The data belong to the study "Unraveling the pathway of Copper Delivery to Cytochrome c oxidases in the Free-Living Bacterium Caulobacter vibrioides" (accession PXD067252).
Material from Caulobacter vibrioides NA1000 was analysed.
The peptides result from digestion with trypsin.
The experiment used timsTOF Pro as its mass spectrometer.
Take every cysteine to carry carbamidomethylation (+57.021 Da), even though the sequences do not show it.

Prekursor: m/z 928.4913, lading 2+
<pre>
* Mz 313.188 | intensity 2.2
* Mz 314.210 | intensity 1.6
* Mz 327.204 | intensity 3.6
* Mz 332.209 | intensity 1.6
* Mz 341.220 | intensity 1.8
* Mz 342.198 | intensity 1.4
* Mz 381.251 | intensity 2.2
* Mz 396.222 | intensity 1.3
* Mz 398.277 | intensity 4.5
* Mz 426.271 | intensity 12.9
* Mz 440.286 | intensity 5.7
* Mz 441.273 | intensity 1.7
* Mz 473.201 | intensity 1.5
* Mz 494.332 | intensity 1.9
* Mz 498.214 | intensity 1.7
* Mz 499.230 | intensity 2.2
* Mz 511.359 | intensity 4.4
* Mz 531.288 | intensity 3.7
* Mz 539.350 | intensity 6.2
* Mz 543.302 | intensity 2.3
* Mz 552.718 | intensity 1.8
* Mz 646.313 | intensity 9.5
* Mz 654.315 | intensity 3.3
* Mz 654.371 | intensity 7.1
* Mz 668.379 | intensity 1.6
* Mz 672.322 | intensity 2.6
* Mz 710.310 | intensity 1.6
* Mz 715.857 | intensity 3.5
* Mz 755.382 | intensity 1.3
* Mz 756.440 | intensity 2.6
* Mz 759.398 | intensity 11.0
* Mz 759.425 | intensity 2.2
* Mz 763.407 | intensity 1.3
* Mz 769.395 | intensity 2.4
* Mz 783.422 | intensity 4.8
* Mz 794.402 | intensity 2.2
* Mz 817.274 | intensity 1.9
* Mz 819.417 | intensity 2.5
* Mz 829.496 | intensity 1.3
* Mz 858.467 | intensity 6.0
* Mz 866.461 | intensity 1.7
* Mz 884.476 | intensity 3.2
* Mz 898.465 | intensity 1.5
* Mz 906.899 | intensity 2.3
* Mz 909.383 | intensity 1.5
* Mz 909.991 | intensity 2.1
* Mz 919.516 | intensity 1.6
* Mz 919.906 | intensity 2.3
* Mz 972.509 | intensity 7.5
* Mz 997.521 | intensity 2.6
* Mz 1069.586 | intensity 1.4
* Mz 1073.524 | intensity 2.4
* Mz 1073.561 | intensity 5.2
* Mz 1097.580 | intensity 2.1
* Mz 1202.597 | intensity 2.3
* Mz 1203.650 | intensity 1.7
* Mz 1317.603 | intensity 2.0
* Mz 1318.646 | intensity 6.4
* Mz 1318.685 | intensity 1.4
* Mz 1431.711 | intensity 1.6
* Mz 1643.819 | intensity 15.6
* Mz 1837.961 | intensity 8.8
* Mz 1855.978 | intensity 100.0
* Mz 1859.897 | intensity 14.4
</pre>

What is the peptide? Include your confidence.
1. IVGGVLDQ(deam)TNVLDEAGVR (99%)

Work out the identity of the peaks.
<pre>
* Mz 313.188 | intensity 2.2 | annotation VGGV internal
* Mz 314.210 | intensity 1.6 | annotation ?
* Mz 327.204 | intensity 3.6 | annotation b4
* Mz 332.209 | intensity 1.6 | annotation ?
* Mz 341.220 | intensity 1.8 | annotation ?
* Mz 342.198 | intensity 1.4 | annotation ?
* Mz 381.251 | intensity 2.2 | annotation ?
* Mz 396.222 | intensity 1.3 | annotation ?
* Mz 398.277 | intensity 4.5 | annotation a5
* Mz 426.271 | intensity 12.9 | annotation b5
* Mz 440.286 | intensity 5.7 | annotation ?
* Mz 441.273 | intensity 1.7 | annotation ?
* Mz 473.201 | intensity 1.5 | annotation ?
* Mz 494.332 | intensity 1.9 | annotation ?
* Mz 498.214 | intensity 1.7 | annotation ?
* Mz 499.230 | intensity 2.2 | annotation ?
* Mz 511.359 | intensity 4.4 | annotation a6
* Mz 531.288 | intensity 3.7 | annotation y5
* Mz 539.350 | intensity 6.2 | annotation b6
* Mz 543.302 | intensity 2.3 | annotation ?
* Mz 552.718 | intensity 1.8 | annotation ?
* Mz 646.313 | intensity 9.5 | annotation y6
* Mz 654.315 | intensity 3.3 | annotation ?
* Mz 654.371 | intensity 7.1 | annotation ?
* Mz 668.379 | intensity 1.6 | annotation ?
* Mz 672.322 | intensity 2.6 | annotation ?
* Mz 710.310 | intensity 1.6 | annotation ?
* Mz 715.857 | intensity 3.5 | annotation y13^2
* Mz 755.382 | intensity 1.3 | annotation ?
* Mz 756.440 | intensity 2.6 | annotation ?
* Mz 759.398 | intensity 11.0 | annotation y7
* Mz 759.425 | intensity 2.2 | annotation ?
* Mz 763.407 | intensity 1.3 | annotation ?
* Mz 769.395 | intensity 2.4 | annotation ?
* Mz 783.422 | intensity 4.8 | annotation b8
* Mz 794.402 | intensity 2.2 | annotation ?
* Mz 817.274 | intensity 1.9 | annotation ?
* Mz 819.417 | intensity 2.5 | annotation ?
* Mz 829.496 | intensity 1.3 | annotation ?
* Mz 858.467 | intensity 6.0 | annotation y8
* Mz 866.461 | intensity 1.7 | annotation b9-18
* Mz 884.476 | intensity 3.2 | annotation b9
* Mz 898.465 | intensity 1.5 | annotation ?
* Mz 906.899 | intensity 2.3 | annotation ?
* Mz 909.383 | intensity 1.5 | annotation ?
* Mz 909.991 | intensity 2.1 | annotation ?
* Mz 919.516 | intensity 1.6 | annotation ?
* Mz 919.906 | intensity 2.3 | annotation ?
* Mz 972.509 | intensity 7.5 | annotation y9
* Mz 997.521 | intensity 2.6 | annotation ?
* Mz 1069.586 | intensity 1.4 | annotation a11
* Mz 1073.524 | intensity 2.4 | annotation ?
* Mz 1073.561 | intensity 5.2 | annotation y10
* Mz 1097.580 | intensity 2.1 | annotation b11
* Mz 1202.597 | intensity 2.3 | annotation y11
* Mz 1203.650 | intensity 1.7 | annotation ?
* Mz 1317.603 | intensity 2.0 | annotation ?
* Mz 1318.646 | intensity 6.4 | annotation ?
* Mz 1318.685 | intensity 1.4 | annotation ?
* Mz 1431.711 | intensity 1.6 | annotation ?
* Mz 1643.819 | intensity 15.6 | annotation y16
* Mz 1837.961 | intensity 8.8 | annotation ?
* Mz 1855.978 | intensity 100.0 | annotation precursor
* Mz 1859.897 | intensity 14.4 | annotation ?
</pre>